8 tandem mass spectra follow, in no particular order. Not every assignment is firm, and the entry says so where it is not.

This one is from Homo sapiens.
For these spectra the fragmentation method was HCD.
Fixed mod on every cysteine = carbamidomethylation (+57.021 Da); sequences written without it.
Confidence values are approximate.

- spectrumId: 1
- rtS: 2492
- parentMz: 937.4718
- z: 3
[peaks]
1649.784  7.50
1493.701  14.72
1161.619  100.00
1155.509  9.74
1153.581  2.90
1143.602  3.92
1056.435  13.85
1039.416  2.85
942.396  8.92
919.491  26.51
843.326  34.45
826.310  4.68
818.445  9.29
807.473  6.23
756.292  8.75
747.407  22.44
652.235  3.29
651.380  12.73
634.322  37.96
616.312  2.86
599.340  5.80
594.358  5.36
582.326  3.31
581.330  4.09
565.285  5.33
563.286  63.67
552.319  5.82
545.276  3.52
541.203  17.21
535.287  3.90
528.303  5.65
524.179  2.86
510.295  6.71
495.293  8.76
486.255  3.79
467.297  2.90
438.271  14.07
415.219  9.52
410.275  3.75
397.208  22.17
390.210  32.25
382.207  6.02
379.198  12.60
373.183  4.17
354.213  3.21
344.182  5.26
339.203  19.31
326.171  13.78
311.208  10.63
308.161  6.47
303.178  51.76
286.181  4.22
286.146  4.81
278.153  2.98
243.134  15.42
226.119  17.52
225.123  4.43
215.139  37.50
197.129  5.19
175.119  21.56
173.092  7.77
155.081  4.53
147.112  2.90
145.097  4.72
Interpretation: [Acetyl]-GGTTMYPGIADRMQKEITALAPSTMK, 0.90
Monoisotopic mass: 2809.3813 Da; Precursor mass error: +4.4 ppm; Bond coverage: 9 of 25
Ions assigned: [(147.11, "y1"), (278.15, "y2"), (326.17, "internal-EIT-H2O"), (339.20, "internal-PGIA"), (344.18, "internal-EIT"), (379.20, "y3"), (415.22, "internal-EITA"), (545.28, "y5-H2O"), (563.29, "y5"), (616.31, "y6-H2O"), (634.32, "y6"), (747.41, "y7"), (818.45, "y8"), (919.49, "y9"), (1143.60, "y11-H2O"), (1161.62, "y11"), (1649.78, "b15")]

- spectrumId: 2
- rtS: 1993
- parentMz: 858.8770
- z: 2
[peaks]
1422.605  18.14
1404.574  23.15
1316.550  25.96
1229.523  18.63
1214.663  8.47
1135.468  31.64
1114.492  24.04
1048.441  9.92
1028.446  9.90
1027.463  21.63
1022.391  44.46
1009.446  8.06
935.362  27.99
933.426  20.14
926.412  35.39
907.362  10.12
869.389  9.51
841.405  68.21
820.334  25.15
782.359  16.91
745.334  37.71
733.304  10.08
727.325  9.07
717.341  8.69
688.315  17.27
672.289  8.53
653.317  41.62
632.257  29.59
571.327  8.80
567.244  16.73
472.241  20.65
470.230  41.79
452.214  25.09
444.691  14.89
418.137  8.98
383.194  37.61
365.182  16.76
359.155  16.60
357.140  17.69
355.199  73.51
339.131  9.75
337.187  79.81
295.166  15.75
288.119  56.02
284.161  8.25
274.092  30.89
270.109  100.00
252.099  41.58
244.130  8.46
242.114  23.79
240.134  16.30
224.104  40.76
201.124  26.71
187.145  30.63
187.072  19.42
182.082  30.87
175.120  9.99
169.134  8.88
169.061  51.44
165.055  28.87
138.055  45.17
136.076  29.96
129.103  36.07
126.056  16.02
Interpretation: EGTLSDSTGSEKDDLY, 0.99
Monoisotopic mass: 1715.7374 Da; Precursor mass error: +1.2 ppm; Bond coverage: 12 of 15; Species: Homo sapiens
Ions assigned: [(136.08, "imm. Y"), (169.06, "b2-H2O"), (182.08, "y1"), (187.07, "b2"), (270.11, "b3-H2O"), (288.12, "b3"), (295.17, "y2"), (359.16, "internal-KDD"), (383.19, "b4-H2O"), (470.23, "b5-H2O"), (472.24, "internal-KDDL"), (653.32, "y5"), (672.29, "b7-H2O"), (782.36, "y6"), (869.39, "y7"), (926.41, "y8"), (1009.45, "y9-H2O"), (1027.46, "y9"), (1114.49, "y10"), (1229.52, "y11"), (1316.55, "y12"), (1404.57, "b14-H2O")]

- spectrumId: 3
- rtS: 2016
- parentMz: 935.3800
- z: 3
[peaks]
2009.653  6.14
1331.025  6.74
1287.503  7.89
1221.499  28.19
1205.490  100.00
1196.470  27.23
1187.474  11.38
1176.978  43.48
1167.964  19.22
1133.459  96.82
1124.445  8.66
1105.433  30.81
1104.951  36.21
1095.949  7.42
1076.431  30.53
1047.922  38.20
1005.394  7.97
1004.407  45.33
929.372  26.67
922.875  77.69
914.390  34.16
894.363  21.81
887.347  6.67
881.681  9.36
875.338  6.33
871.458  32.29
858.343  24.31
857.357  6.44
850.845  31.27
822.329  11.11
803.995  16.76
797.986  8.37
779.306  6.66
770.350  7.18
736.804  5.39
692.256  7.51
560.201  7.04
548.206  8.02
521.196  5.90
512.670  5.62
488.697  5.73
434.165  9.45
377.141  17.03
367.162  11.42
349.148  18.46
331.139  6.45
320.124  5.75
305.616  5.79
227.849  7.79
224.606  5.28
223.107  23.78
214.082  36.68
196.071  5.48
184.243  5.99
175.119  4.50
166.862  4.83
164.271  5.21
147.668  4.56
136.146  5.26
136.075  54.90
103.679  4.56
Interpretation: GSSYGSGGGSYGSGGGGGGHGSYGSGSSSGGYR, 0.90
Monoisotopic mass: 2803.1091 Da; Precursor mass error: +3.2 ppm; Bond coverage: 18 of 32; Species: Homo sapiens
Ions assigned: [(136.08, "imm. Y"), (175.12, "y1"), (214.08, "b3-H2O"), (377.14, "b4-H2O"), (434.17, "b5-H2O"), (521.20, "b6-H2O"), (692.26, "b9-H2O"), (736.80, "y16++"), (770.35, "y8"), (779.31, "b10-H2O"), (822.33, "y19++"), (850.85, "y20++"), (857.36, "y9"), (858.34, "y30+++"), (894.36, "y21++"), (914.39, "y10"), (922.88, "y22++"), (929.37, "p-H2O+++"), (1004.41, "y23++"), (1047.92, "y24++"), (1076.43, "y25++"), (1095.95, "y26-H2O++"), (1104.95, "y26++"), (1124.45, "b28-H2O++"), (1133.46, "b28++"), (1167.96, "b29-H2O++"), (1176.98, "y28++"), (1196.47, "b30-H2O++"), (1205.49, "y29++"), (1221.50, "y13")]

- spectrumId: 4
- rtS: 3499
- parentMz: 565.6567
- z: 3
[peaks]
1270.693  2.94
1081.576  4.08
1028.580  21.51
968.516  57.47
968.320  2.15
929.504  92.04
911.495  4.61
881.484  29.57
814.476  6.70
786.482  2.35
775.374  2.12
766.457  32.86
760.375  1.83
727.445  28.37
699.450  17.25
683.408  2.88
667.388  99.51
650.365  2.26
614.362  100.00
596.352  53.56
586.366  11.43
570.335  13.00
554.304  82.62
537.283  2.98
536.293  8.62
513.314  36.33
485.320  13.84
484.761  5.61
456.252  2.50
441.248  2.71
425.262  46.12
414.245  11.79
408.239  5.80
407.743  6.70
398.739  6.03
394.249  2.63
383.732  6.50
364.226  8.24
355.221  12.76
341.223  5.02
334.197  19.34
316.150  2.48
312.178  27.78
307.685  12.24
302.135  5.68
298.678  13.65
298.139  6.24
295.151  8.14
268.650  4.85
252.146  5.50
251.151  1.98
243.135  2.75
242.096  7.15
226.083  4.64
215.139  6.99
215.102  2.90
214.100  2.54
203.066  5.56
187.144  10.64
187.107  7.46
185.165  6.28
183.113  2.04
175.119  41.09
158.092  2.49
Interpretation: RIGSVTISDVLEIHR, 0.99
Monoisotopic mass: 1693.9475 Da; Precursor mass error: +0.4 ppm; Bond coverage: 11 of 14; Species: Homo sapiens
Ions assigned: [(158.09, "y1-NH3"), (175.12, "y1"), (187.11, "internal-SV"), (187.14, "internal-TI-CO"), (203.07, "internal-SD"), (215.10, "internal-DV"), (215.14, "internal-TI"), (243.14, "internal-LE"), (251.15, "internal-IH"), (268.65, "y4-H2O++"), (295.15, "y2-NH3"), (298.14, "internal-ISD-H2O"), (298.68, "b6-H2O++"), (302.14, "internal-SDV"), (307.69, "b6++"), (312.18, "y2"), (316.15, "internal-ISD"), (334.20, "y5++"), (355.22, "b7-H2O++"), (364.23, "b7++"), (383.73, "y6++"), (398.74, "b8-H2O++"), (407.74, "b8++"), (408.24, "y3-NH3"), (414.25, "b4"), (425.26, "y3"), (441.25, "y7++"), (456.25, "b9-H2O++"), (484.76, "y8++"), (485.32, "a5"), (513.31, "b5"), (536.29, "y4-H2O"), (537.28, "y4-NH3"), (554.30, "y4"), (586.37, "a6"), (596.35, "b6-H2O"), (614.36, "b6"), (650.37, "y5-NH3"), (667.39, "y5"), (699.45, "a7"), (727.45, "b7"), (766.46, "y6"), (786.48, "a8"), (814.48, "b8"), (881.48, "y7"), (911.50, "b9-H2O"), (929.50, "b9"), (968.52, "y8"), (1028.58, "b10"), (1270.69, "b12")]

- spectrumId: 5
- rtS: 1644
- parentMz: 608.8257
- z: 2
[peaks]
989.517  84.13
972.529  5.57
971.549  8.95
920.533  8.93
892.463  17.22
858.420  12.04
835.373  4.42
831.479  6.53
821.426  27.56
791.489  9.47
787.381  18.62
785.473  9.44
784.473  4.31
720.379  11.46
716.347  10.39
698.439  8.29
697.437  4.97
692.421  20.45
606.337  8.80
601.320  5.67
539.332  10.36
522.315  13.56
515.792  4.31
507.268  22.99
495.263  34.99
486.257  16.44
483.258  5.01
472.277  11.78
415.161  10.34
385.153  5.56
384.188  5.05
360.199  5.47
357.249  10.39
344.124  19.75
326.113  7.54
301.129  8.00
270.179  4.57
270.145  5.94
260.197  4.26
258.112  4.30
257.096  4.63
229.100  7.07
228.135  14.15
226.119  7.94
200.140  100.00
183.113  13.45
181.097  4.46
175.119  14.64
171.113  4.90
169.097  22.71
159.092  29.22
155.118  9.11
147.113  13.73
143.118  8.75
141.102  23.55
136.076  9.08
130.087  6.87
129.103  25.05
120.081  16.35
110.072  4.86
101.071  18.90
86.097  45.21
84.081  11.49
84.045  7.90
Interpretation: NIPATNVFANR, 0.99
Monoisotopic mass: 1215.6360 Da; Precursor mass error: +0.7 ppm; Bond coverage: 8 of 10; Species: Homo sapiens
Ions assigned: [(86.10, "imm. L/I"), (120.08, "imm. F"), (141.10, "internal-PA-CO"), (169.10, "internal-PA"), (175.12, "y1"), (200.14, "a2"), (228.14, "b2"), (270.15, "internal-PAT"), (360.20, "y3"), (384.19, "internal-PATN"), (483.26, "internal-PATNV"), (486.26, "y9-H2O++"), (495.26, "y9++"), (507.27, "y4"), (606.34, "y5"), (720.38, "y6"), (821.43, "y7"), (892.46, "y8"), (989.52, "y9")]

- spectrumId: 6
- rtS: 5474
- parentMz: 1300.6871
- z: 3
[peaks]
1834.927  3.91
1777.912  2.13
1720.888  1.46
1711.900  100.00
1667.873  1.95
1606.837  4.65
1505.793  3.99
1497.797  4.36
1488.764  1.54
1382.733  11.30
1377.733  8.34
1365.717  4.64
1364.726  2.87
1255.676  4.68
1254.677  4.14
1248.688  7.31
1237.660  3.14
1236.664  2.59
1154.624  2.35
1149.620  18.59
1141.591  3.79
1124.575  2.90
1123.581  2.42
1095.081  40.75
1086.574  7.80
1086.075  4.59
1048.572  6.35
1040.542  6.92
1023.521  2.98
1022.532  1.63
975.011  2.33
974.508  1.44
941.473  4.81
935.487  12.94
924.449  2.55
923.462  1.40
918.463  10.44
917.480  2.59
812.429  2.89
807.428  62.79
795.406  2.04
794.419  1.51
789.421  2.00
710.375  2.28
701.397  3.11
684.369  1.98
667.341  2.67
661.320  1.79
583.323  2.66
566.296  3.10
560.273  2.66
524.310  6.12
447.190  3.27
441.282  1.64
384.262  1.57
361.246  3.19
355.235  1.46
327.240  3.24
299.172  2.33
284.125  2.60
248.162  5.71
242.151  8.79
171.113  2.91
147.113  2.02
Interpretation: [Acetyl]-VKSVQVKLGDSWDVKLGALGGNTQEVTLQPGEYITK, 0.90
Monoisotopic mass: 3899.0680 Da; Precursor mass error: -7.3 ppm; Bond coverage: 19 of 35; Species: Homo sapiens
Ions assigned: [(147.11, "y1"), (171.11, "internal-LG"), (242.15, "internal-LQ"), (248.16, "y2"), (284.13, "internal-PGE"), (299.17, "internal-GALG"), (355.24, "internal-LGAL"), (361.25, "y3"), (447.19, "internal-PGEY"), (524.31, "y4"), (560.27, "internal-PGEYI"), (661.32, "internal-PGEYIT"), (710.38, "y6"), (789.42, "y7-H2O"), (795.41, "y14-NH3++"), (807.43, "y7"), (917.48, "y8-H2O"), (918.46, "y8-NH3"), (935.49, "y8"), (974.51, "y18++"), (975.01, "y18++ isotope"), (1048.57, "y9"), (1086.08, "y21-H2O++"), (1086.57, "y21-NH3++"), (1095.08, "y21++"), (1149.62, "y10"), (1248.69, "y11"), (1377.73, "y12"), (1488.76, "y28++"), (1505.79, "y13"), (1606.84, "y14"), (1720.89, "y15"), (1777.91, "y16"), (1834.93, "y17")]

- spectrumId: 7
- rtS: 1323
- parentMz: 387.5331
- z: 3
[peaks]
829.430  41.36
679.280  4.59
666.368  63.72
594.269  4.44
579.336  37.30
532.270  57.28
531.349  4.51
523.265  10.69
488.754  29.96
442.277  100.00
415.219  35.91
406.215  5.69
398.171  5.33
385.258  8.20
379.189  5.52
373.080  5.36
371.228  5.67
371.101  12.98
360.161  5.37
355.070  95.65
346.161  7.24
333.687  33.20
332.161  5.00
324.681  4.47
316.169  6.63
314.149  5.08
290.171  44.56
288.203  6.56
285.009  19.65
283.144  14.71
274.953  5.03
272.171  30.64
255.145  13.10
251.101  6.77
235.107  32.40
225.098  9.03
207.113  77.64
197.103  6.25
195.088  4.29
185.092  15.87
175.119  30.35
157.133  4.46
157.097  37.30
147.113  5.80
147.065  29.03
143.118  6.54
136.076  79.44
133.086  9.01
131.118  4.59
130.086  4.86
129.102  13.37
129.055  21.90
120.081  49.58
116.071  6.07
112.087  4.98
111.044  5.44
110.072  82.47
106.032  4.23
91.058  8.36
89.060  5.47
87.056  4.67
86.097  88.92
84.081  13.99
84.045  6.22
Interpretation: PSFYSHGLPR, 0.99
Monoisotopic mass: 1159.5774 Da; Precursor mass error: +0.0 ppm; Bond coverage: 9 of 9; Species: Homo sapiens
Ions assigned: [(86.10, "imm. L/I"), (110.07, "imm. H"), (112.09, "imm. R-NH3"), (120.08, "imm. F"), (136.08, "imm. Y"), (157.10, "a2"), (175.12, "y1"), (185.09, "b2"), (195.09, "internal-HG"), (197.10, "internal-SH-CO"), (207.11, "internal-SF-CO"), (225.10, "internal-SH"), (235.11, "internal-SF"), (251.10, "internal-YS"), (255.15, "y2-NH3"), (272.17, "y2"), (290.17, "y5++"), (314.15, "b3-H2O"), (324.68, "y6-H2O++"), (332.16, "b3"), (333.69, "y6++"), (360.16, "b6++"), (385.26, "y3"), (398.17, "internal-SFY"), (406.22, "y7-H2O++"), (415.22, "y7++"), (442.28, "y4"), (488.75, "y8++"), (523.27, "y9-H2O++"), (532.27, "y9++"), (579.34, "y5"), (666.37, "y6"), (829.43, "y7")]

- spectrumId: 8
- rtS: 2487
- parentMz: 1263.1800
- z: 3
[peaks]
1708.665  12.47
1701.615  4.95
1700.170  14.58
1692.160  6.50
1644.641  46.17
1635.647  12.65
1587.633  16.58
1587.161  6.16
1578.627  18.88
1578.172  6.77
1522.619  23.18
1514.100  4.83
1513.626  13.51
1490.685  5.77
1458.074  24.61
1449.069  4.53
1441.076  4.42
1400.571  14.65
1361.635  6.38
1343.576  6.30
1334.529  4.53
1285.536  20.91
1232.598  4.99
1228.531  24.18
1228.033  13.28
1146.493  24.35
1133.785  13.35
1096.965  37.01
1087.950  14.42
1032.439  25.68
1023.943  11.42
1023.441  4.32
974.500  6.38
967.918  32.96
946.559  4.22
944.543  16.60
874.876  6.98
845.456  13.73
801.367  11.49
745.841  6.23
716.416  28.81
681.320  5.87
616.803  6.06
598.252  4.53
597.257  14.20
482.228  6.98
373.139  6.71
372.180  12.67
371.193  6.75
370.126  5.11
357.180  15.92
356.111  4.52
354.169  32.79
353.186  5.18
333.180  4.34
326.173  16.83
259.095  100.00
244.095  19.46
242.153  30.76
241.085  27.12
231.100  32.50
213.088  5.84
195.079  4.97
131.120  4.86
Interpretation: KEEIQ[Deamidated]DEEDDDDYVEEGEEEEEEEEGGLRGEK, 0.75; KEEIQDEEDDDDYVEEGEEEEEEEEGGLRGEK isolated at M+1, 0.10
The 1 Da shift has two readings: isotope or deamidation.
Species: Homo sapiens
Ions assigned for the leading candidate: [(244.10, "internal-EGG"), (333.18, "y3"), (354.17, "internal-EEI-H2O"), (357.18, "internal-EGGL"), (372.18, "internal-EEI"), (373.14, "internal-EEGG"), (616.80, "y11++"), (681.32, "y12++"), (716.42, "y7"), (745.84, "y13++"), (801.37, "y14-H2O++"), (845.46, "y8"), (874.88, "y15++"), (967.92, "y17++"), (974.50, "y9"), (1023.44, "y18-H2O++"), (1032.44, "y18++"), (1232.60, "y11"), (1361.64, "y12"), (1449.07, "y25-H2O++"), (1458.07, "y25++"), (1490.69, "y13"), (1514.10, "y26-NH3++"), (1522.62, "y26++"), (1635.65, "y28-H2O++"), (1644.64, "y28++"), (1692.16, "y29-H2O++")]